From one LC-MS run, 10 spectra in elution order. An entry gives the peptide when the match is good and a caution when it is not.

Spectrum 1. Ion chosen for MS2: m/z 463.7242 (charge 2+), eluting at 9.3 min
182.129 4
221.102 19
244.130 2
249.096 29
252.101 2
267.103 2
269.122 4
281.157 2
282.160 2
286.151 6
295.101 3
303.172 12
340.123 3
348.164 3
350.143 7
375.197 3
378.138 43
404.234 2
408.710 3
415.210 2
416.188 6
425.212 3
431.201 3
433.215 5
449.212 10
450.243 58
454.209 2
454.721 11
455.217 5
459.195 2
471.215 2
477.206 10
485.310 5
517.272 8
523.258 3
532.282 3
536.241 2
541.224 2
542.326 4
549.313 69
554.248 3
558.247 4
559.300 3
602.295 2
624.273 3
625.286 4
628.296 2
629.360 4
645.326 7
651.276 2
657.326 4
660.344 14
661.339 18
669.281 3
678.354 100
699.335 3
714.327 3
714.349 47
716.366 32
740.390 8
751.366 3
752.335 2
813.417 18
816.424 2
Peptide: [Glu->pyro-Glu]-EHEVFQR
Conf.: moderate
Alternative assignments: none
Matched peaks: 303.172 = y2; 450.243 = y3; 549.313 = y4; 678.354 = y5; 249.096 = b2; 378.138 = b3; 477.206 = b4; 624.273 = b5; 752.335 = b6; 286.151 = y2-NH3; 433.215 = y3-NH3; 532.282 = y4-NH3; 660.344 = y5-H2O; 459.195 = b4-H2O; 221.102 = a2; 350.143 = a3; 449.212 = a4; 454.721 = prec-H2O^2; 455.217 = prec-NH3^2; 375.197 = int(VFQ)

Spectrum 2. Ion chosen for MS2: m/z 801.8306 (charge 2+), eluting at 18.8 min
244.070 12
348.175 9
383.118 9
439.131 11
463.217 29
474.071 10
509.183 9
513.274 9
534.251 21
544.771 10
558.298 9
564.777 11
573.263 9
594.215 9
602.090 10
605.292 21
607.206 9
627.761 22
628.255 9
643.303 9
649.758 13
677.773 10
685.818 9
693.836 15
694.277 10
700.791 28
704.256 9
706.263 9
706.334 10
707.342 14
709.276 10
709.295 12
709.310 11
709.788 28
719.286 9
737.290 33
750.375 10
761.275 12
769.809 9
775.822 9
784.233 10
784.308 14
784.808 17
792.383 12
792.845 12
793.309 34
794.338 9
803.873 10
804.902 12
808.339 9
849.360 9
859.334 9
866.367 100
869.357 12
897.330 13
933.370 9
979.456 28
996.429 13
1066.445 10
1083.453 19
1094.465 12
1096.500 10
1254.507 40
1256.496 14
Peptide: GQYC[Carbamidomethyl]DIC[Carbamidomethyl]TAANSN[Deamidated]K
Conf.: low
Alternative assignments: GQYC[Carbamidomethyl]DIC[Carbamidomethyl]TAAN[Deamidated]SNK (very low)
These differ only in where the modification sits.
Protein: Laminin subunit alpha-5 (LAMA5, O15230); Taxon: Homo sapiens
Matched peaks (first sequence): 463.217 = y4; 534.251 = y5; 605.292 = y6; 706.334 = y7; 866.367 = y8; 979.456 = y9; 1094.465 = y10; 627.761 = y11^2; 709.295 = y12^2; 509.183 = b4; 737.290 = b6; 897.330 = b7; 1254.507 = b11; 719.286 = b6-H2O; 793.309 = prec-NH3^2; 439.131 = int(YC[Carbamidomethyl]D)

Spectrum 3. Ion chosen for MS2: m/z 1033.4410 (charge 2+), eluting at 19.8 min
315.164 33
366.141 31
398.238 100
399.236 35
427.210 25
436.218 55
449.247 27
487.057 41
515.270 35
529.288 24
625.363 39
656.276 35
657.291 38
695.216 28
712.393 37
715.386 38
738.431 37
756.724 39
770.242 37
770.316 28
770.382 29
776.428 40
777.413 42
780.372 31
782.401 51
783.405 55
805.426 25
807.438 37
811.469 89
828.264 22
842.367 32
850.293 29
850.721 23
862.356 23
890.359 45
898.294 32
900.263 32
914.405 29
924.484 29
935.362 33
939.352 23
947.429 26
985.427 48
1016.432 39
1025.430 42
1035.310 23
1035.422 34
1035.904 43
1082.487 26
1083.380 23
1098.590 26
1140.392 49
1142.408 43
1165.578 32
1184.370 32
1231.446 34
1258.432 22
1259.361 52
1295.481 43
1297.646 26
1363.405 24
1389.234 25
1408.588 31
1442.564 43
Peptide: VVAQVQSVDGNAQC[Carbamidomethyl]C[Carbamidomethyl]DC[Carbamidomethyl]R
Conf.: high
Alternative assignments: none
Modified residues: carbamidomethylation on C14, carbamidomethylation on C15 and carbamidomethylation on C17; Molecular formula: C79H132N28O31S3; Explained intensity: 20%; Protein: Arf-GAP with coiled-coil, ANK repeat and PH domain-containing protein 1 (ACAP1, Q15027); Taxon: Homo sapiens
Matched peaks: 770.242 = y5; 898.294 = y6; 1083.380 = y8; 1140.392 = y9; 398.238 = b4; 625.363 = b6; 712.393 = b7; 811.469 = b8; 890.359 = y15-NH3^2

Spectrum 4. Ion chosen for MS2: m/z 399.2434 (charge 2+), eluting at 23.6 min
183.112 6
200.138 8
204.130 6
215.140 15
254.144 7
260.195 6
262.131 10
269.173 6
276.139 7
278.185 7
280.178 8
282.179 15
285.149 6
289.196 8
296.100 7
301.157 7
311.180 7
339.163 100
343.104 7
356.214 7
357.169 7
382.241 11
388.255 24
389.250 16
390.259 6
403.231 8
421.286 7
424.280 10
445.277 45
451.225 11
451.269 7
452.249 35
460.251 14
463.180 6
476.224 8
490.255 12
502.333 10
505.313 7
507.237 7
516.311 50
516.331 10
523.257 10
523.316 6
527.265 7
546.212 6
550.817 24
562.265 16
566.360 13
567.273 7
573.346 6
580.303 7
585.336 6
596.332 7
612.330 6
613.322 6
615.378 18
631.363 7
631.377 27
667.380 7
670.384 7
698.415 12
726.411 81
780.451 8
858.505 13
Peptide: VT[Dehydrated]VAGLAGK
Conf.: high
Alternative assignments: none
Modified residues: dehydration on T2; Molecular formula: C36H64N10O10; Explained intensity: 22%; Protein: Parkinson disease protein 7 (PARK7, Q99497); Taxon: Homo sapiens
Matched peaks: 204.130 = y2; 388.255 = y4; 445.277 = y5; 516.311 = y6; 615.378 = y7; 698.415 = y8; 183.112 = b2; 282.179 = b3; 523.316 = b6; 505.313 = b6-H2O

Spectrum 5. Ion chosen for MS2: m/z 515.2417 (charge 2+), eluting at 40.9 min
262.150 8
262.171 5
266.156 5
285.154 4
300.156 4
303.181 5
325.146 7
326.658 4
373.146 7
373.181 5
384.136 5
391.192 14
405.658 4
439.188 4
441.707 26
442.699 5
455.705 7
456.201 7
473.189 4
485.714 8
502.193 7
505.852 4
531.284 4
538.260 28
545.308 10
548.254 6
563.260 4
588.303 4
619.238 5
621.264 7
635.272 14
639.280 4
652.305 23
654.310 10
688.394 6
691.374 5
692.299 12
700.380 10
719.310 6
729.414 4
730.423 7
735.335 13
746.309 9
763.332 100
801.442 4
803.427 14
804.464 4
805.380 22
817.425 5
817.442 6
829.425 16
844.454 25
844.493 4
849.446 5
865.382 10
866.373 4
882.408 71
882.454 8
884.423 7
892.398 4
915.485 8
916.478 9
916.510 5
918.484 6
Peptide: FFT[Dehydrated]NFESR
Conf.: high
Alternative assignments: none
Modified residues: dehydration on T3; Molecular formula: C49H64N12O13; Explained intensity: 32%; Protein: Pyridoxine-5'-phosphate oxidase (PNPO, Q9NVS9); Taxon: Homo sapiens
Matched peaks: 262.150 = y2; 391.192 = y3; 538.260 = y4; 652.305 = y5; 326.658 = y5^2; 735.335 = y6; 882.408 = y7; 441.707 = y7^2; 373.181 = y3-H2O; 635.272 = y5-NH3; 865.382 = y7-NH3

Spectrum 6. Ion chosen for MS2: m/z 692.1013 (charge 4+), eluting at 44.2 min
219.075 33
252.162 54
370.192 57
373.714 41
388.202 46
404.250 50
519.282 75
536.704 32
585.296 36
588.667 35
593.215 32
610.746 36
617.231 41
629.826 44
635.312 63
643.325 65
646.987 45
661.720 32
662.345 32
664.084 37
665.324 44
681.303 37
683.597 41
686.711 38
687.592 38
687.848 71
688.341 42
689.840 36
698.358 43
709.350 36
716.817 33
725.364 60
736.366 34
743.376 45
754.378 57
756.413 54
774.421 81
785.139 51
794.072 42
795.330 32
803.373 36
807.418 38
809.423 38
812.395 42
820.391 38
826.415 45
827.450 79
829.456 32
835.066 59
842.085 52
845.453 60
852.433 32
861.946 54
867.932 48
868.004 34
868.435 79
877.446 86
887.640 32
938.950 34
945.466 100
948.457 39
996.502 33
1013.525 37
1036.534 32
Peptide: LHHVS[Dehydrated]SLAWLDEHTLVTTSHDASVK
Conf.: very low
Alternative assignments: LHHVSS[Dehydrated]LAWLDEHTLVTTSHDASVK (very low); LHHVSSLAWLD[Dehydrated]EHTLVTTSHDASVK (very low)
These differ only in where the modification sits.
Matched peaks (first sequence): 404.250 = y4; 519.282 = y5; 743.376 = y7; 945.466 = y9; 629.826 = y12^2; 698.358 = y13^2; 820.391 = y15^2; 646.987 = y17^3; 388.202 = b3; 643.325 = b6; 756.413 = b7; 827.450 = b8; 1013.525 = b9; 754.378 = b13^2; 725.364 = y7-H2O; 826.415 = y8-H2O; 689.840 = y13-NH3^2; 867.932 = y16-H2O^2; 868.435 = y16-NH3^2; 996.502 = y18-H2O^2; 370.192 = b3-H2O; 852.433 = b15-H2O^2; 687.592 = prec-H2O^4; 687.848 = prec-NH3^4

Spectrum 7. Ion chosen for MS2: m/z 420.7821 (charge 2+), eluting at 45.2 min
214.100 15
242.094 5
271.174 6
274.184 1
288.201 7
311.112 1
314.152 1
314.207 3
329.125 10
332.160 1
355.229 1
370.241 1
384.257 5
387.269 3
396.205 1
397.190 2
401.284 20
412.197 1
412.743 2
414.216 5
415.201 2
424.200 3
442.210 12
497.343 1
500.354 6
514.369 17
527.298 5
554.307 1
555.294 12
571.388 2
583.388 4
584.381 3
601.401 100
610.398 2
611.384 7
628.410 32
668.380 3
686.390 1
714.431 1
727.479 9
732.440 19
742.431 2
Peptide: LVQLLVR
Conf.: high
Alternative assignments: none
Modified residues: none; Molecular formula: C39H73N11O9; Explained intensity: 17%
Matched peaks: 274.184 = y2; 387.269 = y3; 500.354 = y4; 628.410 = y5; 727.479 = y6; 370.241 = y3-NH3; 611.384 = y5-NH3

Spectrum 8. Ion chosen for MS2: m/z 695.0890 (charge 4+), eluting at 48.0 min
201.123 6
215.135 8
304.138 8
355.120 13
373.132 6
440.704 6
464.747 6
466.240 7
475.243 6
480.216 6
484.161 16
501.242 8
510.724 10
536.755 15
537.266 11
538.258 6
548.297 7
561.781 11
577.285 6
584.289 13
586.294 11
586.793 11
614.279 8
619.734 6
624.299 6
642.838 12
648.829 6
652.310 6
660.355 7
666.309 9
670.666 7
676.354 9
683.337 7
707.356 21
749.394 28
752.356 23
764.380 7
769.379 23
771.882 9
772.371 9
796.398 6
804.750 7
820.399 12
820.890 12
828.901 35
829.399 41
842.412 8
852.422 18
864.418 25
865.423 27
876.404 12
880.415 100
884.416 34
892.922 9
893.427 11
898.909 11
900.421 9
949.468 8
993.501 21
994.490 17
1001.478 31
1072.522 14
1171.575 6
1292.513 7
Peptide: DLVHTEGQLQNEEIVAHDGSAT[Dehydrated]YLR
Conf.: low
Alternative assignments: DLVHTEGQLQNEEIVAHDGS[Dehydrated]ATYLR (very low)
These differ only in where the modification sits.
Protein: Intraflagellar transport protein 25 homolog (IFT25, Q9Y547); Taxon: Homo sapiens
Matched peaks (first sequence): 749.394 = y7; 864.418 = y8; 1001.478 = y9; 501.242 = y9^2; 1072.522 = y10; 536.755 = y10^2; 1171.575 = y11; 586.294 = y11^2; 642.838 = y12^2; 707.356 = y13^2; 771.882 = y14^2; 828.901 = y15^2; 892.922 = y16^2; 949.468 = y17^2; 752.356 = b7; 880.415 = b8; 440.704 = b8^2; 993.501 = b9; 577.285 = y11-H2O^2; 820.399 = y15-NH3^2; 884.416 = y16-NH3^2; 201.123 = a2; 852.422 = a8; 373.132 = int(NEE); 586.793 = y11^2 isotope; 829.399 = y15^2 isotope; 865.423 = y8 isotope; 893.427 = y16^2 isotope

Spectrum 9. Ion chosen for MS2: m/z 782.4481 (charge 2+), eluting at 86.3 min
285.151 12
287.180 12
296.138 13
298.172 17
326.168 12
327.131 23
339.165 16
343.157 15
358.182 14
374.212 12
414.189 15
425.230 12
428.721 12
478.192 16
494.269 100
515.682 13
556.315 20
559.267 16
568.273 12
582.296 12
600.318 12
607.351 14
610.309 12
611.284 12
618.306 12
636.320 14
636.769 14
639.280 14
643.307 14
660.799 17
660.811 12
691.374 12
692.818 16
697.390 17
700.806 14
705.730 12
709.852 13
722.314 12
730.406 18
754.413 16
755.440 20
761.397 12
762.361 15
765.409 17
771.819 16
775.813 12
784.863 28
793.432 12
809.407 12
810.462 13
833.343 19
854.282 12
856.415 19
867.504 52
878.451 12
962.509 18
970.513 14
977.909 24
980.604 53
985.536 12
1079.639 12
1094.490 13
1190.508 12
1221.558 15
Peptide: NIEGAVLIFLPGLAH
Conf.: high
Alternative assignments: none
Modified residues: none; Molecular formula: C74H118N18O19; Explained intensity: 29%; Protein: ATP-dependent RNA helicase DHX29 (DHX29, Q7Z478); Taxon: Homo sapiens
Matched peaks: 494.269 = y5; 607.351 = y6; 754.413 = y7; 867.504 = y8; 980.604 = y9; 1079.639 = y10; 414.189 = b4; 697.390 = b7; 810.462 = b8; 339.165 = b3-H2O; 793.432 = b8-NH3

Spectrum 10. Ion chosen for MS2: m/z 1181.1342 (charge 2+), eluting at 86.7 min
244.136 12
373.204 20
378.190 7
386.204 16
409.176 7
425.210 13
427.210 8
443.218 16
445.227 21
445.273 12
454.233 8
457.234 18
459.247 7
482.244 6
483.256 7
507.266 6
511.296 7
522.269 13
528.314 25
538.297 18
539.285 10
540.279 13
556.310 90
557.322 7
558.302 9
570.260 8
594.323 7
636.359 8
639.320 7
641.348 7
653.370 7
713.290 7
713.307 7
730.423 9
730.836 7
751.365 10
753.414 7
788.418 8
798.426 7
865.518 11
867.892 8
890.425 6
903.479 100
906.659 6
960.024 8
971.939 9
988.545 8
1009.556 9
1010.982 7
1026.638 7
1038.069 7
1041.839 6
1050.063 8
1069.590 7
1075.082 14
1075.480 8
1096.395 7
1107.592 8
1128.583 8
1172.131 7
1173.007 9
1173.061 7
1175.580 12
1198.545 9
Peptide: SQAVGLPPWLQDPELMLLPEK
Conf.: high
Alternative assignments: none
Modified residues: none; Molecular formula: C109H173N25O31S; Explained intensity: 47%; Protein: Ubiquitin thioesterase otulin (OTULIN, Q96BN8); Taxon: Homo sapiens
Matched peaks: 373.204 = y3; 730.423 = y6; 1069.590 = y9; 903.479 = y15^2; 960.024 = y16^2; 988.545 = y17^2; 1038.069 = y18^2; 386.204 = b4; 443.218 = b5; 556.310 = b6; 653.370 = b7; 425.210 = b5-H2O; 538.297 = b6-H2O; 539.285 = b6-NH3; 528.314 = a6; 1172.131 = prec-H2O^2; 454.233 = int(LQDP)

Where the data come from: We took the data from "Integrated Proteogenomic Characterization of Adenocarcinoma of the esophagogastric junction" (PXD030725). Source organism: Homo sapiens. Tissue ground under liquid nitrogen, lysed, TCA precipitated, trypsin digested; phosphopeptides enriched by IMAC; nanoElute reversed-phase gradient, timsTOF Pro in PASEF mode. Experimental condition: material: esophagogastric junction tissue. The protease used was trypsin.